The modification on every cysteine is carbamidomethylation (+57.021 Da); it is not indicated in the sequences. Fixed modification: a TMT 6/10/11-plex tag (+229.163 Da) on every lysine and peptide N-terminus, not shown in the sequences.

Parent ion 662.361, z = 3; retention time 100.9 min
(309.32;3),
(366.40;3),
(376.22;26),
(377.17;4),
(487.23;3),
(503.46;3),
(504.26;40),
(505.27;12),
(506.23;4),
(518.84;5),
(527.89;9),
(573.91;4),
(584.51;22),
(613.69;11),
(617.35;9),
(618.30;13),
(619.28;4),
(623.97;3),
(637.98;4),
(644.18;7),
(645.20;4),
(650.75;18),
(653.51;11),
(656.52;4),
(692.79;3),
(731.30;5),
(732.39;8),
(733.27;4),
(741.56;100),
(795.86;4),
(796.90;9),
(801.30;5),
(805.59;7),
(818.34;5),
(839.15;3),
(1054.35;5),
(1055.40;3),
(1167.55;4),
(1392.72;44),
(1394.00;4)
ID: IES(+79.97)LSSQLSNLQK - 45%; IESLS(+79.97)SQLSNLQK - 40%; IESLSS(+79.97)QLSNLQK - 10%
The fragments leave the site open.
Protein: Lamin-B1 (LMNB1, P20700)
Residues: 300-312
Species: Homo sapiens
Observed mass: 1984.061 Da
Labelled peaks for the first candidate: y1 = 376.22, y2 = 504.26, y3 = 617.35, y3++ = 309.32, y4 = 731.30, y5 = 818.34, y8++ = 573.91, b7 = 1054.35, b7++ = 527.89, b8 = 1167.55, b8++ = 584.51, b11++ = 741.56, b12++ = 805.59, y2-NH3 = 487.23, y5-NH3 = 801.30, b7-H2O++ = 518.84, b11-H3PO4++ = 692.79, b11-H2O++ = 732.39, y1 isotope = 377.17, y2 isotope = 505.27, b7 isotope = 1055.40

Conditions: The biological source of the sample is Homo sapiens. Sample conditions: strain: HEK293T; material: cells; extract: phosphopeptide enrichment (Fe-NTA); fraction: 1. Proteins were digested with trypsin. The mass spectrometer used was Orbitrap Fusion Lumos, with CID as the fragmentation method. Fragment m/z values are accurate only to about 0.5.